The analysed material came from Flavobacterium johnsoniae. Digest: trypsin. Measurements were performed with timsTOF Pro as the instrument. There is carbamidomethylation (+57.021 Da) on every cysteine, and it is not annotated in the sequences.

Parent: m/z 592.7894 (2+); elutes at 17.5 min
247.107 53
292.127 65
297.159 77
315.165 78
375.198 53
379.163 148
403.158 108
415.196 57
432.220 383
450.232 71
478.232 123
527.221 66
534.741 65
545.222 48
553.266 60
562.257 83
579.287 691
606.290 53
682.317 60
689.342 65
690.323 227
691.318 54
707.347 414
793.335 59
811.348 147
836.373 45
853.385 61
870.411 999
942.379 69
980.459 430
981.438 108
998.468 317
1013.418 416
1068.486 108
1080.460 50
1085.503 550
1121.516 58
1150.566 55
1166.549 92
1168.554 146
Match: VSQYQFGNNK, near certain
Chemical formula: C52H77N15O17 | Error: +1.7 ppm | Bond coverage: 7 of 9 | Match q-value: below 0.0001
Interpreted peaks: int(QY) 292.127; b3-H2O 297.159; b3 315.165; y3 375.198; int(SQY) 379.163; y4-NH3 415.196; y4 432.220; a4 450.232; b4 478.232; y9-NH3^2 534.741; y5-NH3 562.257; y5 579.287; b5 606.290; y6-NH3 690.323; y6 707.347; y7-NH3 853.385; y7 870.411; y8-NH3 981.438; y8 998.468; y9-NH3 1068.486; y9 1085.503